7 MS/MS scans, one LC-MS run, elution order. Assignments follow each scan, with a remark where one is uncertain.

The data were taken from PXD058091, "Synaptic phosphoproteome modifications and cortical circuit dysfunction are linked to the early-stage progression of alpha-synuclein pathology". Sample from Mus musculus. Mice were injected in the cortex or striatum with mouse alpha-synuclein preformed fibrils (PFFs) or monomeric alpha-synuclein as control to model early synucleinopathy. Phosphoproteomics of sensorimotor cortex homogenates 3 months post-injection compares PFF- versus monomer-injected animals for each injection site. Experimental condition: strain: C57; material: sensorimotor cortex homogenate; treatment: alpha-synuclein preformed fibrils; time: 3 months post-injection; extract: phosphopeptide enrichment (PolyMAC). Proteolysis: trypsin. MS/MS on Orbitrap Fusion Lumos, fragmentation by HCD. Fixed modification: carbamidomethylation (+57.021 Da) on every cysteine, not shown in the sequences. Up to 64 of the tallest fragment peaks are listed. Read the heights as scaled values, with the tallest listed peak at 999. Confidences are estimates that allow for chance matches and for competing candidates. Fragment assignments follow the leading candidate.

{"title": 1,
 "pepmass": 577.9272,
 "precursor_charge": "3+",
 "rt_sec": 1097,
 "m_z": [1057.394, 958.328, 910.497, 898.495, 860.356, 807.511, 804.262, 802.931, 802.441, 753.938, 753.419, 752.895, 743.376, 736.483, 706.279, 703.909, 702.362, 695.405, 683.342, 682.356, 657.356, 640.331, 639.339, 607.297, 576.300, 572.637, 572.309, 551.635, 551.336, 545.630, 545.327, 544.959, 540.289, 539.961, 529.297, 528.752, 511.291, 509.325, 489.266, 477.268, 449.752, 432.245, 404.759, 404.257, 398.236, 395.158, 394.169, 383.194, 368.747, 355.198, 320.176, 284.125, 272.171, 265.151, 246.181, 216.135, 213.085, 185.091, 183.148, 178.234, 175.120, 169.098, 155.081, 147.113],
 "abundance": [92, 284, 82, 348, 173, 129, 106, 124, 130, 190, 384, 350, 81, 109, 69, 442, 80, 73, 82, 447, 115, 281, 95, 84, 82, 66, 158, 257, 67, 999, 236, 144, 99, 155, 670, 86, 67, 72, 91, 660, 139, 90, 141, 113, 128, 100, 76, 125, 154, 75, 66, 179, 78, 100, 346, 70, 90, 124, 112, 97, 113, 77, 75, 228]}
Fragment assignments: y1 = 147.113, b2-H2O = 213.085, y2 = 246.181, y5++ = 265.151, int(PAD) = 284.125, y6-H2O++ = 320.176, int(PADV) = 383.194, y4 = 432.245, y5-H2O = 511.291, y5 = 529.297, y6-H2O = 639.339, y6-NH3 = 640.331, y6 = 657.356, b7-H2O = 804.262, y9 = 910.497, b9-H2O = 958.328, b10-H2O = 1057.394
Best match: ETGTEHS(+79.97)PGVQPADVK (0.60); else ET(+79.97)GTEHSPGVQPADVK (0.15); else ETGT(+79.97)EHSPGVQPADVK (0.15)

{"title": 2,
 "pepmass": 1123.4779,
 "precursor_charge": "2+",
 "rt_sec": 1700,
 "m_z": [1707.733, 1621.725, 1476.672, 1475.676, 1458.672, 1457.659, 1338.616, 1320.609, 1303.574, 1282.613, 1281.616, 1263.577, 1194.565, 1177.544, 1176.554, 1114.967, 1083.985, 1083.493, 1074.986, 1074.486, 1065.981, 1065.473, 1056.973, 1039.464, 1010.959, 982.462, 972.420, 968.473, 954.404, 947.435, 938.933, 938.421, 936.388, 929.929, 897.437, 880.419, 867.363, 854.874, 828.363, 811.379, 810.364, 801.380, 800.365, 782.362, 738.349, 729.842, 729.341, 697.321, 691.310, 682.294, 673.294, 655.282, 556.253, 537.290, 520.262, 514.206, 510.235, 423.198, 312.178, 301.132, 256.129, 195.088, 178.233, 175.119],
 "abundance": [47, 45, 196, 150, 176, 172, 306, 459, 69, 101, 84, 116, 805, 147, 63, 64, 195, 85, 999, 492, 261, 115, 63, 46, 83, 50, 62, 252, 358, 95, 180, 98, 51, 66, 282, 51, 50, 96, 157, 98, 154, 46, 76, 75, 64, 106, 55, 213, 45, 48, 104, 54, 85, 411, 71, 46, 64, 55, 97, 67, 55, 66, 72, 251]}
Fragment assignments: y1 = 175.119, int(HG) = 195.088, int(SPA) = 256.129, int(YH) = 301.132, y2 = 312.178, b6-H2O = 423.198, b7-H2O = 510.235, y4-NH3 = 520.262, y4 = 537.290, int(PASYH) = 556.253, b8-H2O = 673.294, b8 = 691.310, y5 = 697.321, y13-H3PO4++ = 729.341, a9 = 800.365, b9 = 828.363, b18-H3PO4++ = 854.874, y7 = 897.437, b11-H3PO4 = 954.404, y8 = 968.473, precursor-H3PO4++ = 1074.486, precursor-H3PO4++ isotope = 1074.986, precursor-NH3++ = 1114.967, y10-H2O = 1176.554, y10-NH3 = 1177.544, y10 = 1194.565, y11-H3PO4 = 1263.577, y12-H3PO4 = 1320.609, y13-H3PO4 = 1457.659, y13-H3PO4 isotope = 1458.672
Best match: AGGSPASYHGS(+79.97)PEASLCPQHR (0.55); else AGGS(+79.97)PASYHGSPEASLCPQHR (0.40)

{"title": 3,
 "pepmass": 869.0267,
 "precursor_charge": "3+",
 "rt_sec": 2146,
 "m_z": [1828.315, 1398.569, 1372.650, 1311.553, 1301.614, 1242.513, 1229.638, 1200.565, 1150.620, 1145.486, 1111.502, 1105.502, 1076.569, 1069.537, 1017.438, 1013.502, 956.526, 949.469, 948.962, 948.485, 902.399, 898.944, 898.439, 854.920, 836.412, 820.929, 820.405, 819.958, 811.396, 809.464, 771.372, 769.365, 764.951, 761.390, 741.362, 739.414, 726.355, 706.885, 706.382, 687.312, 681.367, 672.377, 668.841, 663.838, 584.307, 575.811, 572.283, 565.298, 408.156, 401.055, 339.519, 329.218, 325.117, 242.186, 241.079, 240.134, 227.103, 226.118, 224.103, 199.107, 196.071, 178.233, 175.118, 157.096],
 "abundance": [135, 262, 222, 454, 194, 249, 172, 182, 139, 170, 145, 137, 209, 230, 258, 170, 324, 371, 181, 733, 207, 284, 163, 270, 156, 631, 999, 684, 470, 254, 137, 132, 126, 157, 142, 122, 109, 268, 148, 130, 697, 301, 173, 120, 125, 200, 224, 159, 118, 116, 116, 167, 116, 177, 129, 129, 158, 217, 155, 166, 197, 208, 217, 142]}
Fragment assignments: y1 = 175.118, y10++ = 575.811, y5 = 584.307, y12++ = 668.841, y6 = 681.367, y13++ = 726.355, y7 = 809.464, y15++ = 811.396, y16++ = 854.920, y17++ = 898.439, y17++ isotope = 898.944, y18++ = 948.962, y18++ isotope = 949.469, y8 = 956.526, y9-NH3 = 1076.569, y10 = 1150.620
Best match: S(+79.97)TSS(+79.97)GETSSGLDADGHFKPSPQPR (0.25); else S(+79.97)TS(+79.97)SGETSSGLDADGHFKPSPQPR (0.25); else S(+79.97)T(+79.97)SSGETSSGLDADGHFKPSPQPR (0.15); else STS(+79.97)S(+79.97)GETSSGLDADGHFKPSPQPR (0.10)

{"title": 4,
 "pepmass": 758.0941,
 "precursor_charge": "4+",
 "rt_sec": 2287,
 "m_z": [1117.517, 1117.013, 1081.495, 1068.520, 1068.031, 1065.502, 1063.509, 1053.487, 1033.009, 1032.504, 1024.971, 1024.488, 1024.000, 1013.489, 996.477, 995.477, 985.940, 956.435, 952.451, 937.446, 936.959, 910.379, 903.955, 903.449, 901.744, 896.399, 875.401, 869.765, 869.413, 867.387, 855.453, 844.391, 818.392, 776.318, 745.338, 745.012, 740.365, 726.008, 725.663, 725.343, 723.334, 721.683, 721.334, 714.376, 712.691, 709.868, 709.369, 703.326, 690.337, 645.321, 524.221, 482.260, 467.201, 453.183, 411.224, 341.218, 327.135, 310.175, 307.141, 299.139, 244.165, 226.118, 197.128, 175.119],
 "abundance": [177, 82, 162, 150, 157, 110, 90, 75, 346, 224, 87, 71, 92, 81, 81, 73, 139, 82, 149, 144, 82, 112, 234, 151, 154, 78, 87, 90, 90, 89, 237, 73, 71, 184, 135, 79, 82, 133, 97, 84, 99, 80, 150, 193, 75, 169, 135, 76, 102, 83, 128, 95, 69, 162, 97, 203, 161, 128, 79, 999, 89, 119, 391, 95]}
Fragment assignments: a2 = 299.139, y2 = 310.175, b2 = 327.135, y3 = 411.224, y4 = 482.260, y5 = 645.321, y21+++ = 721.334, y22+++ = 745.012, y13-NH3++ = 745.338, y7 = 855.453, y15++ = 875.401, y30+++ = 901.744, y17-H3PO4++ = 903.449, y17-H3PO4++ isotope = 903.955, y17++ = 952.451, y19++ = 1024.488, y21-H3PO4++ = 1032.504, y21-H3PO4++ isotope = 1033.009, y22-H3PO4++ = 1068.031, y21++ = 1081.495, y22++ = 1117.013, y22++ isotope = 1117.517
Best match: YYGGGGGGGAAGGGSPGDKAEGRAS(+79.97)PLYATYK (0.90)

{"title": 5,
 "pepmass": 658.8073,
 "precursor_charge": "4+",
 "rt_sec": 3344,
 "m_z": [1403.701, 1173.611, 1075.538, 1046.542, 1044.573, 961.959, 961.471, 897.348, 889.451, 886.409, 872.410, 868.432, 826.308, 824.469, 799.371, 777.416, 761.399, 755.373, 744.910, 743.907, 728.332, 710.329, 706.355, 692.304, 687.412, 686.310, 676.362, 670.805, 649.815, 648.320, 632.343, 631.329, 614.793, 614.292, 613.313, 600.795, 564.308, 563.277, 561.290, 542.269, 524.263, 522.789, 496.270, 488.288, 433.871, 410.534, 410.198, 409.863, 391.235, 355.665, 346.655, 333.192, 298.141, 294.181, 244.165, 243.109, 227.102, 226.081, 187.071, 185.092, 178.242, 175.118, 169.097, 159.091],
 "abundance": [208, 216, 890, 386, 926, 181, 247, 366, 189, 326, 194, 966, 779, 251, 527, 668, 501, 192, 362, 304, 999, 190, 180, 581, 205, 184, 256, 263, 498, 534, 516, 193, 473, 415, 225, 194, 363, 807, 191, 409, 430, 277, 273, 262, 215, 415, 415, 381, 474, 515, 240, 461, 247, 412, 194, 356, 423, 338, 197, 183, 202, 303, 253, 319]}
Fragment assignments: imm. W = 159.091, int(APE) = 298.141, y2 = 333.192, y9++ = 522.789, b5-H3PO4 = 542.269, y4 = 563.277, b6-H3PO4 = 613.313, y5 = 676.362, int(PEAQHE) = 692.304, b7-H3PO4 = 728.332, y13++ = 755.373, y6 = 777.416, b8-H3PO4 = 799.371, b7 = 826.308, y15++ = 868.432, b8 = 897.348, y17++ = 961.471, y9 = 1044.573, y10 = 1173.611
Best match: RQSS(+79.97)TADAPEAQHEPGITITEWK (0.45); else RQS(+79.97)STADAPEAQHEPGITITEWK (0.40); else RQSST(+79.97)ADAPEAQHEPGITITEWK (0.15)

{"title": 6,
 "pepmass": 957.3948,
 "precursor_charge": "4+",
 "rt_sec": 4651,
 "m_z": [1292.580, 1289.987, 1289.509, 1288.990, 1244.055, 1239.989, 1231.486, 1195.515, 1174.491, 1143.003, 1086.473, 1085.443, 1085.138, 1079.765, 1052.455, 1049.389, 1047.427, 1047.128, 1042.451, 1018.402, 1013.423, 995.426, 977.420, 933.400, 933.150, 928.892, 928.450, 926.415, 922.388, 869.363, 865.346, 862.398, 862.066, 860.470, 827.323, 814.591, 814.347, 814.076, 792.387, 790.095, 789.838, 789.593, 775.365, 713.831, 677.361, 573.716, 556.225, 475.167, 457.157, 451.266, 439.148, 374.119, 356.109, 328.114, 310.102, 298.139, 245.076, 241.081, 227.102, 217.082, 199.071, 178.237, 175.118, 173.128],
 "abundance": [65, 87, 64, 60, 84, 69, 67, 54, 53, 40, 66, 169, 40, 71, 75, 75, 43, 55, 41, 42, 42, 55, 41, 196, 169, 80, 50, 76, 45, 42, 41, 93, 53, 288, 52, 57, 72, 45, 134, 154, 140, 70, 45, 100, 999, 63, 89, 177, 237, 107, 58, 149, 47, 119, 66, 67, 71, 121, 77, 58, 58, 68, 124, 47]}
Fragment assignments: y1 = 175.118, b2-H2O = 199.071, b2 = 217.082, int(PEA) = 298.139, int(DDP) = 328.114, y3 = 451.266, int(EDDP) = 457.157, y5 = 677.361, y11++ = 713.831, y6-NH3 = 775.365, y6 = 792.387, y14++ = 926.415, b10-H3PO4 = 1049.389, y18-NH3++ = 1143.003
Best match: SEDT(+79.97)VPEAAS(+79.97)PPPSQGQHYFDRFSEDDPEYLR (0.50); else S(+79.97)EDTVPEAAS(+79.97)PPPSQGQHYFDRFSEDDPEYLR (0.20); else SEDTVPEAAS(+79.97)PPPS(+79.97)QGQHYFDRFSEDDPEYLR (0.10)

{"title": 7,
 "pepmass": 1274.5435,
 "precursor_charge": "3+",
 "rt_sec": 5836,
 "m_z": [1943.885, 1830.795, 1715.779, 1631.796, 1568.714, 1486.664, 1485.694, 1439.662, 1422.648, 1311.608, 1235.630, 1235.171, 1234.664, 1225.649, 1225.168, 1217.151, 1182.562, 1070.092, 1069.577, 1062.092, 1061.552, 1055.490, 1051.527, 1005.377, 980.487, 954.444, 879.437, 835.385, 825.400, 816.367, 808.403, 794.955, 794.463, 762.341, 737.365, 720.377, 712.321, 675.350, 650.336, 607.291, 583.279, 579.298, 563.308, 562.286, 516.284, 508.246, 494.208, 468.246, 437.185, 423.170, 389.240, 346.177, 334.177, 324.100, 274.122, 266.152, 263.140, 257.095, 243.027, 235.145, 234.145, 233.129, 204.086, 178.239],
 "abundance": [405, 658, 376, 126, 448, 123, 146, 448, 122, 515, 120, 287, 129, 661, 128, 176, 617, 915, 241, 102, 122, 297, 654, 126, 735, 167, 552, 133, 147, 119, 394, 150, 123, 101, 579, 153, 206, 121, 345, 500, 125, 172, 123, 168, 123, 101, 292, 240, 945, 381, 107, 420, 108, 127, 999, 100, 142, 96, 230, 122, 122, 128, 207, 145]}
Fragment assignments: y2 = 234.145, y4 = 468.246, y6 = 712.321, y7 = 825.400, y8 = 954.444, y9 = 1055.490
Best match: GLPY(+79.97)GGSCGGGIDGGGSSVTTSGEFSNDITELEDSFSK (0.40); else GLPYGGSCGGGIDGGGSSVTTSGEFS(+79.97)NDITELEDSFSK (0.10)